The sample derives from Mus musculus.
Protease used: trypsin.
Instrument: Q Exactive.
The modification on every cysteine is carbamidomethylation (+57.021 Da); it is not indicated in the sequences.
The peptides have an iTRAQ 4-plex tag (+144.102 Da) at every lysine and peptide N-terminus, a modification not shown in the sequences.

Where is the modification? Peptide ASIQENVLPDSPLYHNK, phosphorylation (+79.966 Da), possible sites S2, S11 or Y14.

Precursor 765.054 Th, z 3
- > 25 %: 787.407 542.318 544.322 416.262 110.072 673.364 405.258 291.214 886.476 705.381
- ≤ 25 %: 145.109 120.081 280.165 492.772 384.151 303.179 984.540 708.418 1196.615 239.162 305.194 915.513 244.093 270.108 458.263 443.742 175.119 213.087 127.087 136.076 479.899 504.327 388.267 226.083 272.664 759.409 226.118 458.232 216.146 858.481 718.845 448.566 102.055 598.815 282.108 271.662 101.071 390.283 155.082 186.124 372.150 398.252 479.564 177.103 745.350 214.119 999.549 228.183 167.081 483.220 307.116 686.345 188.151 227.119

The residue carrying it is S11: ASIQENVLPDS(+79.97)PLYHNK. Putting the modification on S11 matches y6^2 at 458.263, y4 at 705.381 and y6 at 915.513; putting it on Y14 does not. When tested against b3 at 416.262, b4 at 544.322 and b6 at 787.407, the placement at S11 holds and the placement at S2 does not.

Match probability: 99%
Ion assignments: 101.071 -> Q immonium, 102.055 -> E immonium, 110.072 -> H immonium, 136.076 -> Y immonium, 145.109 -> tag ion, 186.124 -> internal-NV-CO, 188.151 -> a1, 213.087 -> internal-PD, 214.119 -> internal-NV, 216.146 -> b1, 226.083 -> internal-EN-H2O, 244.093 -> internal-EN, 271.662 -> y3^2, 291.214 -> y1, 303.179 -> b2, 372.150 -> internal-QEN, 388.267 -> a3, 398.252 -> b3-H2O, 405.258 -> y2, 416.262 -> b3, 458.263 -> y6^2, 492.772 -> y7-H3PO4^2, 542.318 -> y3, 544.322 -> b4, 598.815 -> y9-H3PO4^2, 673.364 -> b5, 705.381 -> y4, 759.409 -> a6, 787.407 -> b6, 858.481 -> a7, 886.476 -> b7, 915.513 -> y6, 984.540 -> y7-H3PO4, 1196.615 -> y9-H3PO4